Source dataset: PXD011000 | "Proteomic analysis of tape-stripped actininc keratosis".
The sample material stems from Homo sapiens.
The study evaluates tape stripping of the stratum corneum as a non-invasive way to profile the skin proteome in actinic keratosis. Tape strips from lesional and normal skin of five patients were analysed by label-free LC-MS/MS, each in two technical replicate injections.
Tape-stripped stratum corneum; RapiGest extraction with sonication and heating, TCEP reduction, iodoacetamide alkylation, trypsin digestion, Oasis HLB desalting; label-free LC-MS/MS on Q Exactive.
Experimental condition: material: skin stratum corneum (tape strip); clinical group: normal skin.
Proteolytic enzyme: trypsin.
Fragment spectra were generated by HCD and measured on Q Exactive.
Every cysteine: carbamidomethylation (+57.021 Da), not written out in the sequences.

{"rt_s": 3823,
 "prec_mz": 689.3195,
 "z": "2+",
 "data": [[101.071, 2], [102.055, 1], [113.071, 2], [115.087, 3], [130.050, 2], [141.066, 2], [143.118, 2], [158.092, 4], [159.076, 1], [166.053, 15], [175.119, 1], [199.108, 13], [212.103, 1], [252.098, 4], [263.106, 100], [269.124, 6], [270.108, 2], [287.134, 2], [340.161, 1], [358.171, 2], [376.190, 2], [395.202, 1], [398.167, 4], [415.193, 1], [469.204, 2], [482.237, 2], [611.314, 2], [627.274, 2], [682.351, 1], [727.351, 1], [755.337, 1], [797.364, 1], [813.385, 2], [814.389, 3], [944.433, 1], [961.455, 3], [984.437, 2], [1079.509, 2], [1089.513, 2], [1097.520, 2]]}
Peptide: GTEGAAGTGAQTLPM(+15.99)
Assignment confidence: good
Mass error: +0.2 ppm
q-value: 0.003
Protein match: Serpin A12 (SERPINA12, Q8IW75)
Protein positions: 364-378
Species: Homo sapiens
Ion assignments: {"imm. Q": 101.07, "imm. E": 102.06, "b2-H2O": 141.07, "b2": 159.08, "y1": 166.05, "y2-CH4SO": 199.11, "y2": 263.11, "b3-H2O": 270.11, "internal AGTG": 287.13, "internal TGAQ": 358.17, "y3": 376.19, "b5-H2O": 398.17, "b6-H2O": 469.20, "b8-H2O": 627.27, "b10-H2O": 755.34, "y10-H2O": 944.43, "b12-H2O": 984.44, "b13-H2O": 1097.52}